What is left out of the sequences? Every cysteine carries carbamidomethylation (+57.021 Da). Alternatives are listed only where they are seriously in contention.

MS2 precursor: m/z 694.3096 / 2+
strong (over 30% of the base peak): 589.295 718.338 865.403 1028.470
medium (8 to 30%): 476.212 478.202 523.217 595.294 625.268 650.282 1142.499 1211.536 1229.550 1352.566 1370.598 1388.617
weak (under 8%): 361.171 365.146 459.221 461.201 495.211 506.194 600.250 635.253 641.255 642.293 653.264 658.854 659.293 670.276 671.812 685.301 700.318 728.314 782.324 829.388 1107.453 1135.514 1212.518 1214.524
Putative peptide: ASSNYFELDADR
Chance of being right: 99%
Modifications: none; Chemical formula: C59H86N16O23; Monoisotopic mass: 1386.6052 Da; Error: -0.4 ppm; Intensity explained: 70%; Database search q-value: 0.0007; Residues whose order the peaks leave open: A1-S2, D9-R12
Peak assignments:
365.146  internal-SNY
476.212  y4
506.194  b5-NH3
523.217  b5
589.295  y5
642.293  a6
650.282  y11-NH3++
653.264  b6-NH3
670.276  b6
685.301  precursor-H2O++
700.318  y6-H2O
718.338  y6
865.403  y7
1028.470  y8
1142.499  y9
1211.536  y10-H2O
1212.518  y10-NH3
1229.550  y10

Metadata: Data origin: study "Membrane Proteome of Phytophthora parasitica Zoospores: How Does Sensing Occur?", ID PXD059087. The sample under study is from Phytophthora nicotianae. Recorded for this sample: material: zoospore cell body membrane fraction; time: zoospore stage; medium: V8 liquid medium, then 2% water agar for 7 days, zoospores released in water; extract: membrane-enriched (Mem-PER), SDS-PAGE gel band in-gel tryptic digest. Proteolysis was carried out with trypsin. Which instrument? timsTOF Pro.